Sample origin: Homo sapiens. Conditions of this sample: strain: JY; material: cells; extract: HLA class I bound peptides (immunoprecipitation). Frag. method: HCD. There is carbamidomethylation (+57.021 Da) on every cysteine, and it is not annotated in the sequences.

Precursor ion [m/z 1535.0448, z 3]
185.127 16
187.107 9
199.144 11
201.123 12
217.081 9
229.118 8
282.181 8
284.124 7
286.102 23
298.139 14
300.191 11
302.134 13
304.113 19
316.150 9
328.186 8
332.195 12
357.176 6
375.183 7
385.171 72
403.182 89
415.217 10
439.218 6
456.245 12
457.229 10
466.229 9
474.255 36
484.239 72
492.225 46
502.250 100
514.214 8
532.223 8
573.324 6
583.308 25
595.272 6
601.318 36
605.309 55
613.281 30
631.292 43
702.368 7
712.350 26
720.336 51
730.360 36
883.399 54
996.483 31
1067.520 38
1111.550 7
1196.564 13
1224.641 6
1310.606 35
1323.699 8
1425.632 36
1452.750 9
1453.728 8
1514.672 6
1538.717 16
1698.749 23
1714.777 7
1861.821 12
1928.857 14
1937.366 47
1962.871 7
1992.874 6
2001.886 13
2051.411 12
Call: VSDTVVEPYNATLSVHQLIENADETFCIDN[+0.9840]EALYDICSRT
Confidence: 20%
Close rivals: VSDTVVEPYNATLSVHQLIEN[+0.9840]ADETFCIDNEALYDICSRT 20%; VSDTVVEPYNATLSVHQ[+0.9840]LIENADETFCIDNEALYDICSRT 10%; VSDTVVEPYN[+0.9840]ATLSVHQLIENADETFCIDNEALYDICSRT 5%
Same sequence; the site is what is uncertain.
Explained peaks for the first candidate: b5+ (502.25) | b4+ (403.18) | b5-H2O+ (484.24) | b4-H2O+ (385.17) | y33++ (1937.37) | b6+ (601.32) | a5+ (474.26) | b7+ (730.36) | b7-H2O+ (712.35) | b6-H2O+ (583.31) | SDT-H2O internal (286.10) | SDT internal (304.11) | AL internal (185.13) | y33-NH3++ (1928.86) | DTV-H2O internal (298.14) | b3+ (302.13) | y34++ (2001.89) | TV internal (201.12) | TVV internal (300.19) | VV internal (199.14) | DTVV internal (415.22) | DT internal (217.08) | DTV internal (316.15) | b2+ (187.11) | VVE internal (328.19) | VE internal (229.12) | TVV-H2O internal (282.18) | a7+ (702.37) | b3-H2O+ (284.12) | y29++ (1714.78) | a4+ (375.18) | a6+ (573.32) | IEN internal (357.18) | y25++ (1514.67)